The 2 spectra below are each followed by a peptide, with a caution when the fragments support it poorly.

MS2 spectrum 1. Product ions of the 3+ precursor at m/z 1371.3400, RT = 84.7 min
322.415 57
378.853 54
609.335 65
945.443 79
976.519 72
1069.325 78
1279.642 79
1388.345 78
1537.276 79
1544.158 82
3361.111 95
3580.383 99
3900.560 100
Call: C(+57.02)TASLGGANLGETHKALVLQLSANENC(+57.02)TWTIERPENR picked at isotope +1
Est. probability: 25%
Not ruled out: C(+57.02)TASLGGANLGETHKALVLQLSANEN(+0.98)C(+57.02)TWTIERPENR (10%); C(+57.02)TASLGGANLGETHKALVLQLSAN(+0.98)ENC(+57.02)TWTIERPENR (10%); C(+57.02)TASLGGAN(+0.98)LGETHKALVLQLSANENC(+57.02)TWTIERPENR (5%)
Assignments for the leading candidate: 945.44 b10

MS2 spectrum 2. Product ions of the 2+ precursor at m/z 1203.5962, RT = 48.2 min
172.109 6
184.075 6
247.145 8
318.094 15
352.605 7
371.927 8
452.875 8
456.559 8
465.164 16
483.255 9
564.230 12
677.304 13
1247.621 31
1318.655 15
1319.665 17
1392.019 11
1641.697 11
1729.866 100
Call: SDDFVLPSGAVAPNVEAFGTAWR
Est. probability: 90%
Calculated mass: 2405.1652 Da
Mass error: +5.3 ppm
Share of listed intensity explained: 74%
Species: Mus musculus
Assignments: 1247.62 y11 | 1318.66 y12 | 1729.87 y17 | 318.09 b3 | 465.16 b4 | 564.23 b5 | 247.15 FV internal | 483.26 PSGAVA internal | 1319.67 y12 M+1

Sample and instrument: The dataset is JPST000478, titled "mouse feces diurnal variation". The sample comes from Mus musculus. The peptides result from digestion with trypsin. Note that the instrument was Q Exactive.